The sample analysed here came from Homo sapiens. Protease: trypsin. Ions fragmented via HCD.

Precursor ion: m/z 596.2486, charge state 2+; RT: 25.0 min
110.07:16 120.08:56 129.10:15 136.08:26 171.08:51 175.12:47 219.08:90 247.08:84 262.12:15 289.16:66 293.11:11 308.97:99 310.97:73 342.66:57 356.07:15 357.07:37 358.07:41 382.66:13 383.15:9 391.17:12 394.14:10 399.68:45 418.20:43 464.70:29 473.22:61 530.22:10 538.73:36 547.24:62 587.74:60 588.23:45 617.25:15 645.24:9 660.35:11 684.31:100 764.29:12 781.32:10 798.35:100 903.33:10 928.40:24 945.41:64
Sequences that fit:
1. DMFNHEENR (99%)
Precursor error: +4.3 ppm; Bond coverage: 8 of 8; Protein's organism: Homo sapiens; Order not fixed by the main ion series: none
Identified fragments: 684.31 -> y5 | 798.35 -> y6 | 219.08 -> a2 | 247.08 -> b2 | 289.16 -> y2 | 945.41 -> y7 | 547.24 -> y4 | 473.22 -> y7^2+ | 587.74 -> prec-17^2+ | 342.66 -> y5^2+ | 120.08 -> imm(F) | 175.12 -> y1 | 399.68 -> y6^2+ | 418.20 -> y3 | 538.73 -> y8^2+ | 464.70 -> y7-17^2+ | 928.40 -> y7-17 | 110.07 -> imm(H) | 617.25 -> a5 | 262.12 -> int. FN | 391.17 -> y6-17^2+ | 530.22 -> y4-17 | 781.32 -> y6-17 | 394.14 -> b3 | 903.33 -> b7 | 645.24 -> b5